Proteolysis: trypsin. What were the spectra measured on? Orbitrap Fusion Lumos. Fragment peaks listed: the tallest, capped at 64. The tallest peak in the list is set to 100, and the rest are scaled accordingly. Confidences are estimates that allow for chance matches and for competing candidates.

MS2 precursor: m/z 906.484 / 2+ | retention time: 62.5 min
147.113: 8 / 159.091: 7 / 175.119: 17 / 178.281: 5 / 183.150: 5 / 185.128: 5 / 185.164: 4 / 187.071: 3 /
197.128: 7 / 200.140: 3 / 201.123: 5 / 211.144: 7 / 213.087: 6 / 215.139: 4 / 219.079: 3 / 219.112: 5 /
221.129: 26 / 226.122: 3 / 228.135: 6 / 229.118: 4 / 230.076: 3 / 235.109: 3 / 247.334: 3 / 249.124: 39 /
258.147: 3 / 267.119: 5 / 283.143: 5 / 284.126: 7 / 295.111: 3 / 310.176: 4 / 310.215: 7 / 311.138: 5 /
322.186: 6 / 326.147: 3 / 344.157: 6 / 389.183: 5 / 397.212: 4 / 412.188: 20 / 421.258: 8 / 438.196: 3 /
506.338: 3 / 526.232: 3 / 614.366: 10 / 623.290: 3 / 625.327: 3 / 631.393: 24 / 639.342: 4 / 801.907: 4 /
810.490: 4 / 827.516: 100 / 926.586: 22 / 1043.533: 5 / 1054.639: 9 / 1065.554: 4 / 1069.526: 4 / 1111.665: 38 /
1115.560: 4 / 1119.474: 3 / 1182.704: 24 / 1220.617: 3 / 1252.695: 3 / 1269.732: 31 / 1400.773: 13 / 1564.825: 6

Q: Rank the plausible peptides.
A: TFYMSAGQVPVPIVFR (prob. 99%)

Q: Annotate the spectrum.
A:
* 175.12 = y1
* 183.15 = internal PI-CO
* 197.13 = internal VP
* 200.14 = internal QV-CO
* 211.14 = internal PI
* 219.08 = internal MS
* 221.13 = a2
* 228.14 = internal QV
* 249.12 = b2
* 267.12 = internal YM-CO
* 283.14 = internal FY-CO
* 295.11 = internal YM
* 310.22 = internal VPI
* 311.14 = internal FY
* 322.19 = y2
* 344.16 = internal SAGQ
* 412.19 = b3
* 421.26 = y3
* 506.34 = internal PVPIV
* 614.37 = y5-NH3
* 631.39 = y5
* 810.49 = y7-NH3
* 827.52 = y7
* 926.59 = y8
* 1054.64 = y9
* 1111.67 = y10
* 1182.70 = y11
* 1252.70 = y12-NH3
* 1269.73 = y12
* 1400.77 = y13

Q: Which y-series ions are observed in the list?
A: y1, y2, y3, y5, y7, y8, y9, y10, y11, y12 and y13.

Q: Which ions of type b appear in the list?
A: b2 and b3.

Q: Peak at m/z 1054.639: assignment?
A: Identity of m/z 1054.639: y9 - the last 9 residues (QVPVPIVFR), charge 1+.